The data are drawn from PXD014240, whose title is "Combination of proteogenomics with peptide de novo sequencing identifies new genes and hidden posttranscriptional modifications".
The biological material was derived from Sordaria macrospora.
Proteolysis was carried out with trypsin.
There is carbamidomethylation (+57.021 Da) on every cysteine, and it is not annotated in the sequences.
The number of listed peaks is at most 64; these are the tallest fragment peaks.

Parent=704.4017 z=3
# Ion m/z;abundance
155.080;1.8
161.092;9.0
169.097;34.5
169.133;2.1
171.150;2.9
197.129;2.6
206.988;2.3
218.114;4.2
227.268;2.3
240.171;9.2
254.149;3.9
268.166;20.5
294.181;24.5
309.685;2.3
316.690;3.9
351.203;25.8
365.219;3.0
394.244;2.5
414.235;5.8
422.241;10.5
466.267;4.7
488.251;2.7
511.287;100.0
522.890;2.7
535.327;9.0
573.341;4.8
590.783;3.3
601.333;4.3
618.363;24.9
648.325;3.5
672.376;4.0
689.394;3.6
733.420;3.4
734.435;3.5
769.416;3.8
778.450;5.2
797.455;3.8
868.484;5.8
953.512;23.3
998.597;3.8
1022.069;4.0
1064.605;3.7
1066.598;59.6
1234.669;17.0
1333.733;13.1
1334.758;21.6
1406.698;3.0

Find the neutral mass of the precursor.
In daltons, 2110.183, from (m/z − 1.00728) × 3.

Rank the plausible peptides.
1) APTPVPLGYGLPAVPAVPPVGAA [99%]

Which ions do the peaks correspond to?
511.287 y6; 1066.598 b11; 169.097 b2; 351.203 internal-PPVG; 294.181 internal-PVP; 953.512 b10; 268.166 internal-PLG; 1234.669 b13; 422.241 internal-PPVGA; 161.092 y2; 535.327 internal-PAVPAV; 414.235 y5; 778.450 y9; 466.267 b5; 601.333 internal-PLGYGL; 218.114 y3; 254.149 internal-PVG; 733.420 b8; 365.219 internal-PAVP; 488.251 internal-PLGYG; 197.129 internal-PV; 169.133 internal-PV-CO